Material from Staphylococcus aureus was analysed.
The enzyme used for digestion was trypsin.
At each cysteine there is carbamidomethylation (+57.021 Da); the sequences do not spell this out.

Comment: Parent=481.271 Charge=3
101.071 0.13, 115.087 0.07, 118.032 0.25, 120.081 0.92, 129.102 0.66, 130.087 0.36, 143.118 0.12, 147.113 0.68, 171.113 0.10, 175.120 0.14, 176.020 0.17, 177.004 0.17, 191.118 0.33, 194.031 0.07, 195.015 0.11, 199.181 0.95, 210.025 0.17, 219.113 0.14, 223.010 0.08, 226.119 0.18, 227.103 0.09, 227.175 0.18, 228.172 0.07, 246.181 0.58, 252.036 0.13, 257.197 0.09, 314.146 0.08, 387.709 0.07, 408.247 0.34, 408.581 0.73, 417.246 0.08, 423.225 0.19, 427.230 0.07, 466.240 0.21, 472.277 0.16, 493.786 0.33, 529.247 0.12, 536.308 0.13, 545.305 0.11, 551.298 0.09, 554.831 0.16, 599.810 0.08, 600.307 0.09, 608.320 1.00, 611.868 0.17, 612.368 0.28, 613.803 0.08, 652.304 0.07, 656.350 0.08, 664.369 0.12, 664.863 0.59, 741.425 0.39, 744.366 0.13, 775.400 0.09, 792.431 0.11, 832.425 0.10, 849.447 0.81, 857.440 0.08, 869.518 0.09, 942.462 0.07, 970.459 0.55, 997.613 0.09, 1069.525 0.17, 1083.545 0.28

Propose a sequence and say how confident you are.
LLNDGTRVTPEVK
Estimated probability: 99%

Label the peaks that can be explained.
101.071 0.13 n/a, 115.087 0.07 n/a, 118.032 0.25 n/a, 120.081 0.92 n/a, 129.102 0.66 y1-H2O, 130.087 0.36 y1-NH3, 143.118 0.12 n/a, 147.113 0.68 y1, 171.113 0.10 n/a, 175.120 0.14 n/a, 176.020 0.17 n/a, 177.004 0.17 n/a, 191.118 0.33 n/a, 194.031 0.07 n/a, 195.015 0.11 n/a, 199.181 0.95 a2, 210.025 0.17 n/a, 219.113 0.14 n/a, 223.010 0.08 n/a, 226.119 0.18 n/a, 227.103 0.09 n/a, 227.175 0.18 b2, 228.172 0.07 y2-H2O, 246.181 0.58 y2, 252.036 0.13 n/a, 257.197 0.09 n/a, 314.146 0.08 n/a, 387.709 0.07 n/a, 408.247 0.34 n/a, 408.581 0.73 n/a, 417.246 0.08 n/a, 423.225 0.19 n/a, 427.230 0.07 n/a, 466.240 0.21 n/a, 472.277 0.16 y4, 493.786 0.33 y9++, 529.247 0.12 n/a, 536.308 0.13 n/a, 545.305 0.11 n/a, 551.298 0.09 y10++, 554.831 0.16 n/a, 599.810 0.08 y11-NH3++, 600.307 0.09 y11-NH3++ isotope, 608.320 1.00 y11++, 611.868 0.17 n/a, 612.368 0.28 n/a, 613.803 0.08 n/a, 652.304 0.07 n/a, 656.350 0.08 y12-NH3++, 664.369 0.12 n/a, 664.863 0.59 y12++, 741.425 0.39 n/a, 744.366 0.13 n/a, 775.400 0.09 n/a, 792.431 0.11 n/a, 832.425 0.10 n/a, 849.447 0.81 n/a, 857.440 0.08 n/a, 869.518 0.09 n/a, 942.462 0.07 n/a, 970.459 0.55 n/a, 997.613 0.09 n/a, 1069.525 0.17 n/a, 1083.545 0.28 n/a
Another precursor seems to contribute: FAPQKKPVQIER (3+), giving y1 (175.120); b2 (219.113); y3 (417.246); y4 (545.305); y6 (741.425); y7 (869.518); y8 (997.613)